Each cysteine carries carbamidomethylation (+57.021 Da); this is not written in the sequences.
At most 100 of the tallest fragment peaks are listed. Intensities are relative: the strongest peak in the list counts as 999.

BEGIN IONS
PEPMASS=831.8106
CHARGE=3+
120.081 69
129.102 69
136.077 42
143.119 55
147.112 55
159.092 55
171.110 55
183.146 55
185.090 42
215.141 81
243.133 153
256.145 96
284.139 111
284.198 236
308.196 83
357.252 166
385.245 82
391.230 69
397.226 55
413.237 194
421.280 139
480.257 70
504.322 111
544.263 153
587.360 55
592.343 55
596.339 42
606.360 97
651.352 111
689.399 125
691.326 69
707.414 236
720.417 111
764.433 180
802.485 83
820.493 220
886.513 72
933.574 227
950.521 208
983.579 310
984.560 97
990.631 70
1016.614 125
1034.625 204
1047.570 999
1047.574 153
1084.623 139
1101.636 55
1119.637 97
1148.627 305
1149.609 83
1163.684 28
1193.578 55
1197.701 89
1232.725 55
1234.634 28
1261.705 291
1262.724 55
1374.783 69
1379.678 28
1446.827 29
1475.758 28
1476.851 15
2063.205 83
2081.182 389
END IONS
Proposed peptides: {"GLLEPPILGQTILTPWLM[Oxidation]FPLK": "very high, 99%"}
Elemental formula: C121H193N25O29S
Cleavages seen: 14 of 21
Order taken from the database: G1-L2, P5-I7, L8-T11, P20-L21
Assigned peaks: 120.081 (imm. F) | 129.102 (y1-H2O) | 143.119 (a2) | 147.112 (y1) | 159.092 (imm. W) | 171.110 (b2) | 215.141 (internal-TI) | 243.133 (internal-LE) | 256.145 (internal-PW-CO) | 284.139 (internal-PW) | 284.198 (b3) | 308.196 (internal-PPI) | 357.252 (y3) | 385.245 (a4) | 413.237 (b4) | 421.280 (internal-PPIL) | 504.322 (y4) | 606.360 (internal-PPILGQ) | 651.352 (y5) | 691.326 (internal-PWLM[Oxidation]F) | 720.417 (b7) | 764.433 (y6) | 886.513 (y7-CH4SO) | 950.521 (y7) | 983.579 (y17-H2O^2) | 1047.570 (y8) | 1084.623 (y9-CH4SO) | 1101.636 (b11-H2O) | 1119.637 (b11) | 1148.627 (y9) | 1197.701 (y10-CH4SO) | 1232.725 (b12) | 1261.705 (y10) | 1374.783 (y11) | 2063.205 (y18-H2O) | 2081.182 (y18)

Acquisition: The sample was prepared from Sus scrofa domesticus. Protease used: trypsin. MS/MS acquired on TripleTOF 5600.